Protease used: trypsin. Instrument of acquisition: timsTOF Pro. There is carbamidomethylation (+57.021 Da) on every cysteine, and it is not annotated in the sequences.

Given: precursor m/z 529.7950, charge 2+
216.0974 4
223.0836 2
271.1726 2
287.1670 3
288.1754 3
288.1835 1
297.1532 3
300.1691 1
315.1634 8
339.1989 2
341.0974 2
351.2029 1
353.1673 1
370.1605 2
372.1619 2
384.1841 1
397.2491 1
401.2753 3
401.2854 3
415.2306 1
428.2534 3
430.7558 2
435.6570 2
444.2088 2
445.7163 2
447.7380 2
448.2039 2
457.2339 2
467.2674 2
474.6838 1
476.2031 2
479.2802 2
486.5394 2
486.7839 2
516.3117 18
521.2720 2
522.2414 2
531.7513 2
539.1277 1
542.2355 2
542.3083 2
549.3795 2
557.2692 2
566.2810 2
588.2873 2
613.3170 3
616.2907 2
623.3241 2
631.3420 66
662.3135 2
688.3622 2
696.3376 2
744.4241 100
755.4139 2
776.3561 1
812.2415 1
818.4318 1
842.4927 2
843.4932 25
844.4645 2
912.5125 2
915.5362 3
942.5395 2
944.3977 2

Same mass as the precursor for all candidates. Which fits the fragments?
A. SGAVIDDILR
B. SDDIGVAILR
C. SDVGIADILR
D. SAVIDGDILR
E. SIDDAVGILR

Option: A; peptide: SGAVIDDILR.

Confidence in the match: confident
Annotation: 744.4241 = y6, 631.3420 = y5, 843.4932 = y7, 516.3117 = y4, 315.1634 = b4, 216.0974 = b3, 428.2534 = b5, 401.2854 = y3, 297.1532 = b4-H2O, 271.1726 = y2-NH3, 521.2720 = prec-NH3++